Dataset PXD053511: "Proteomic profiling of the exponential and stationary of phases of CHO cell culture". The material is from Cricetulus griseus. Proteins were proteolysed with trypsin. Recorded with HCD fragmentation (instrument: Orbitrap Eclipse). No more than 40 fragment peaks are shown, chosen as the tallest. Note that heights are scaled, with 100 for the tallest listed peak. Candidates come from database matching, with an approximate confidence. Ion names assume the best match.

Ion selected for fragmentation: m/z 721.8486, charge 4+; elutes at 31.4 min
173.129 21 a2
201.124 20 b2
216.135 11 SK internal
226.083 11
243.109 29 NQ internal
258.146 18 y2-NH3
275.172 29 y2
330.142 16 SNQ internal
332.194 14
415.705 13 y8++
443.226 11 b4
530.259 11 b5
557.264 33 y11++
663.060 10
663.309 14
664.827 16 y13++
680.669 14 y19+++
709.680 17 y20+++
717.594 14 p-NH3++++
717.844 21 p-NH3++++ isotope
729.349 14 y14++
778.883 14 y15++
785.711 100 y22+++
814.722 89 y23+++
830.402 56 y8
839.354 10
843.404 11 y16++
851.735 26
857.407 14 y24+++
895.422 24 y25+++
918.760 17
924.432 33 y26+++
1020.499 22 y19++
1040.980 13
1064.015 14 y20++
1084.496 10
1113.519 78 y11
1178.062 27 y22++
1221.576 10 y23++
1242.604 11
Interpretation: LSNQSPMSPEKEVESKPGEPGGQTDQK
Estimated confidence: 0.99
Next best: none
Mods: none | Explained intensity: 86% | Cleavages seen: 14 of 26 | Protein: Trans-Golgi network integral membrane protein 2 (Tgoln2, A0A9J7GGY1) | Position in protein: 186-212 | Measured neutral mass: 2883.365 Da